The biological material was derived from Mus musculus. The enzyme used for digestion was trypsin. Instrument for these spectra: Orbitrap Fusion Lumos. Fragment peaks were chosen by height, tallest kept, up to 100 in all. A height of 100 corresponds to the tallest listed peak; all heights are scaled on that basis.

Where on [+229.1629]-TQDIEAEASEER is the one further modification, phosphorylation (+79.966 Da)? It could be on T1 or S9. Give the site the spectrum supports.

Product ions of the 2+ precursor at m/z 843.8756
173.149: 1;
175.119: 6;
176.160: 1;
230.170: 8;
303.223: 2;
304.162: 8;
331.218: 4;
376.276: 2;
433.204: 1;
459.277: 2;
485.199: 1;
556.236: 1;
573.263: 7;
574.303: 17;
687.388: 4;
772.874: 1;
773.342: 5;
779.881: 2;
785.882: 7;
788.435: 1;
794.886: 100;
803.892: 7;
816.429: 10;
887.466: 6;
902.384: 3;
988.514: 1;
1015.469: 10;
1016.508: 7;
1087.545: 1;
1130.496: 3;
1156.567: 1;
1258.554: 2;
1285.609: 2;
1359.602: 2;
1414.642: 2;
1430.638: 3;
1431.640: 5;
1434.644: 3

The modification must be on S9, not on T1, to fit b3 at 574.303, b5 at 816.429 and b7 at 1016.508. So it is S9: [+229.1629]-TQDIEAEAS[+79.9663]EER.

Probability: 0.99
Assigned peaks: 175.119 -> y1; 304.162 -> y2; 433.204 -> y3; 331.218 -> b1; 459.277 -> b2; 574.303 -> b3; 687.388 -> b4; 816.429 -> b5; 887.466 -> b6; 1016.508 -> b7; 1087.545 -> b8; 573.263 -> y5-H3PO4; 773.342 -> y7-H3PO4; 902.384 -> y8-H3PO4; 1015.469 -> y9-H3PO4; 1130.496 -> y10-H3PO4; 1258.554 -> y11-H3PO4; 1156.567 -> b9-H3PO4; 1285.609 -> b10-H3PO4; 1414.642 -> b11-H3PO4; 303.223 -> a1; 788.435 -> a5; 988.514 -> a7; 794.886 -> p-H3PO4^2; 230.170 -> tag ion